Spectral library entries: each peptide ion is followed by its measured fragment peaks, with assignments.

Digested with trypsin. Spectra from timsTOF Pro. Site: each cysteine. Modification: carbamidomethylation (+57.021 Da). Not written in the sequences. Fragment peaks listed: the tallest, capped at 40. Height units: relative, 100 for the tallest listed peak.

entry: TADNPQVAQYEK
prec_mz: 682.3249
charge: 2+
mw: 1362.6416
mzs: [284.105,288.122,357.135,403.159,439.218,507.262,510.253,514.258,519.731,520.202,521.747,539.279,550.247,550.271,565.763,567.279,574.254,582.239,610.256,626.159,638.310,638.400,640.640,641.777,660.316,673.284,684.348,687.334,709.308,737.377,848.429,865.442,924.404,925.436,962.491,1077.532,1192.557,1200.530,1319.677,1822.746]
intensities: [5,5,13,6,21,6,6,6,4,5,6,7,7,4,4,11,10,11,10,5,53,5,6,5,16,11,41,9,5,36,4,14,6,4,100,4,6,6,13,10]
assignment: [null,"b3+",null,null,"y3+",null,null,null,null,null,null,null,"y4-NH3+",null,null,"y4+",null,null,"b6-NH3+",null,"y5+",null,null,null,null,null,null,null,"b7-NH3+","y6+","y7-NH3+","y7+",null,"b9+","y8+",null,null,"b11-NH3+",null,null]
Posterior probability: 99%